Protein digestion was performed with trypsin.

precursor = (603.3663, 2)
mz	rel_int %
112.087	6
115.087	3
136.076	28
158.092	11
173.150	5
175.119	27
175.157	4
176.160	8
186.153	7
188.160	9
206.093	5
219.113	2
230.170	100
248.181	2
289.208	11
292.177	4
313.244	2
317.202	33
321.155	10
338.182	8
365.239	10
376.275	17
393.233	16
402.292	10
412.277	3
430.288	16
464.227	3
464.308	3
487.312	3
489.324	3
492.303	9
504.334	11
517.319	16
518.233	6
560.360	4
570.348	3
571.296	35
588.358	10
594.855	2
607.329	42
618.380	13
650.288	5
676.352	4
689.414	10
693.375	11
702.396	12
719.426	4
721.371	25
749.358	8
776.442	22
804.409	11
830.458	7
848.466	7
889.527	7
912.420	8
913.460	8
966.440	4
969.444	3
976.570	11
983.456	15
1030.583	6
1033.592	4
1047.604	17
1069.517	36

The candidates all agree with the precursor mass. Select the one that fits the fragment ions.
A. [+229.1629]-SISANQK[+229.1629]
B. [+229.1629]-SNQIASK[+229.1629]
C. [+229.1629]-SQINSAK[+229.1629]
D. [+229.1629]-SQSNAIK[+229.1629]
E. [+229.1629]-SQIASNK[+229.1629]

A; [+229.1629]-SISANQK[+229.1629]. b and y ions that find a matching peak: 12 for A, 4 for B, 4 for C, 4 for D and 4 for E.

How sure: 0.98
Fragment ions: {"376.275": "y1", "504.334": "y2", "618.380": "y3", "689.414": "y4", "776.442": "y5", "889.527": "y6", "317.202": "b1", "430.288": "b2", "517.319": "b3", "588.358": "b4", "702.396": "b5", "830.458": "b6", "487.312": "y2-NH3", "412.277": "b2-H2O", "570.348": "b4-H2O", "289.208": "a1", "402.292": "a2", "489.324": "a3", "560.360": "a4", "594.855": "parent-NH3++", "230.170": "whole tag"}